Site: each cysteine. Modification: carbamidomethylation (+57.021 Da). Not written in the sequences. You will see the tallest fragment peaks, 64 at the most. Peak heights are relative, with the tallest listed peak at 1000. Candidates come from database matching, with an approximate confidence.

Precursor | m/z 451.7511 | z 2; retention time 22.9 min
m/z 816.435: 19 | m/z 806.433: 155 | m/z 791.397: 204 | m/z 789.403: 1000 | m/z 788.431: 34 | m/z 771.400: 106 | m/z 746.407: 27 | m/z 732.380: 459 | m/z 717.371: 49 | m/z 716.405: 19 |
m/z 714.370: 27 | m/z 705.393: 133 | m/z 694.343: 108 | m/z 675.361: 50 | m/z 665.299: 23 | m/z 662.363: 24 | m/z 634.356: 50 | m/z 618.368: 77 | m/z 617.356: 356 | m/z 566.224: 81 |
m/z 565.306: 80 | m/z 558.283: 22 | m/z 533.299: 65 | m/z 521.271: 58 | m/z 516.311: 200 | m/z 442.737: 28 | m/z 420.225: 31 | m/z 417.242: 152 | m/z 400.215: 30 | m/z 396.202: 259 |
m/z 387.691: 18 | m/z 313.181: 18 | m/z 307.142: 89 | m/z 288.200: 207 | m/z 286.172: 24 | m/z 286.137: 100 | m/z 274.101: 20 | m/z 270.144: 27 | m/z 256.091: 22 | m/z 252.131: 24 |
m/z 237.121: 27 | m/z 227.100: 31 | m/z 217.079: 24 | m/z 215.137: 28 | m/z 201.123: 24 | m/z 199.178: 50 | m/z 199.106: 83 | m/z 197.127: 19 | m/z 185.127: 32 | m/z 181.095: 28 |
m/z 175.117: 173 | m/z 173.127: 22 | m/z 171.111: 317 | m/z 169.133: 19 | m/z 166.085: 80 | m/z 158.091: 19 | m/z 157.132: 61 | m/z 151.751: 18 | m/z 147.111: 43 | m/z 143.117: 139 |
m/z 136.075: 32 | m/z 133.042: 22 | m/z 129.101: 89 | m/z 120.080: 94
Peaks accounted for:
143.12 → a2
158.09 → y1-NH3
171.11 → b2
173.13 → internal-TV-CO
175.12 → y1
201.12 → internal-TV
217.08 → internal-DT
256.09 → internal-GDT-H2O
274.10 → internal-GDT
286.14 → b3
288.20 → y2
400.22 → y3-NH3
417.24 → y3
442.74 → parent-H2O^2+
516.31 → y4
617.36 → y5
714.37 → y6-H2O
732.38 → y6
789.40 → y7
Candidate: LGDTVEIR
Probability: 0.99
Other possibilities: none close
Monoisotopic mass: 901.4869 Da
Error: +0.8 ppm
Share of listed intensity explained: 56%
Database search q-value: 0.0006
Neutral mass: 901.488 Da
Residues the ladder does not order: none

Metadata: Enzyme used for proteolysis: trypsin. Which instrument and fragmentation? Orbitrap Exploris 480 and HCD.